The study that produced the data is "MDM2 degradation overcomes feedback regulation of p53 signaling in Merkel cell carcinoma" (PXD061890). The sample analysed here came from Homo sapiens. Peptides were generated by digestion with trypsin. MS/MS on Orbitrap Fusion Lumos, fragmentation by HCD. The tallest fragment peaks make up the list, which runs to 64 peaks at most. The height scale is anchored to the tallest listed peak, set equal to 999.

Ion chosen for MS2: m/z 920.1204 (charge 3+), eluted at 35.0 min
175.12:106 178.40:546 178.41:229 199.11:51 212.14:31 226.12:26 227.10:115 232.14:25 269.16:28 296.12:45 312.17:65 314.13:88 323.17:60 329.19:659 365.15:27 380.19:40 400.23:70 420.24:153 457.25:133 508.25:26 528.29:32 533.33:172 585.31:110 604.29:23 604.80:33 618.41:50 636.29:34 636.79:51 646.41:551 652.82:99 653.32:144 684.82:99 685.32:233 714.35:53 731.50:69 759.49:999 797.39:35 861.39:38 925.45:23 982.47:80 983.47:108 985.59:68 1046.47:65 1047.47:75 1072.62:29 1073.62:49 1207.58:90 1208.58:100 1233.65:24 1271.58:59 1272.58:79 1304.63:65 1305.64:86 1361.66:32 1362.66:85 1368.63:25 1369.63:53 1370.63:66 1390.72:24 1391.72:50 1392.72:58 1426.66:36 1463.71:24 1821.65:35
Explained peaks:
175.12 → y1+ +R
232.14 → y2+ +G
329.19 → y3+ +P
400.23 → y4+ +A
457.25 → y5+ +G
528.29 → y6+ +A
585.31 → y7+ +G
714.35 → y8+ +E
861.39 → y9+ +M(+15.99)
1046.47 → y11+ +GQ
1271.58 → y13+ +PQ
636.29 → y13++
1368.63 → y14+ +P
684.82 → y14++
420.24 → b1+ +(+304.21)-D
533.33 → b2+ +L
646.41 → b3+ +L
759.49 → b4+ +L
985.59 → b6+ +PE
1072.62 → b7+ +S
1390.72 → b10+ +C(+57.02)TG
312.17 → y3-NH3+
797.39 → y9-CH4SO+
925.45 → y10-CH4SO+
982.47 → y11-CH4SO+
1207.58 → y13-CH4SO+
604.29 → y13-CH4SO++
1304.63 → y14-CH4SO+
652.82 → y14-CH4SO++
1361.66 → y15-CH4SO+
618.41 → a3+
731.50 → a4+
199.11 → PE-CO internal
226.12 → PQ internal
227.10 → PE internal
296.12 → PES-H2O internal
314.13 → PES internal
323.17 → PPQ internal
380.19 → GPPQ internal
508.25 → PPQGQ internal
604.80 → y13-CH4SO++ M+1
636.79 → y13++ M+1
653.32 → y14-CH4SO++ M+1
1047.47 → y11+ M+1
1208.58 → y13-CH4SO+ M+1
1272.58 → y13+ M+1
1305.64 → y14-CH4SO+ M+1
First choice: (+304.21)-DLLLPESC(+57.02)TGPPQGQM(+15.99)EGAGAPGR (confident)
Monoisotopic mass: 2757.3387 Da; Precursor mass error: +0.3 ppm; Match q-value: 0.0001; Source protein: Retinoic acid-induced protein 1 (RAI1, Q7Z5J4); Protein's organism: Homo sapiens; Neutral mass: 2757.339 Da; Residues the ladder does not order: P5-E6, C8-G10, P12-Q13, G14-Q15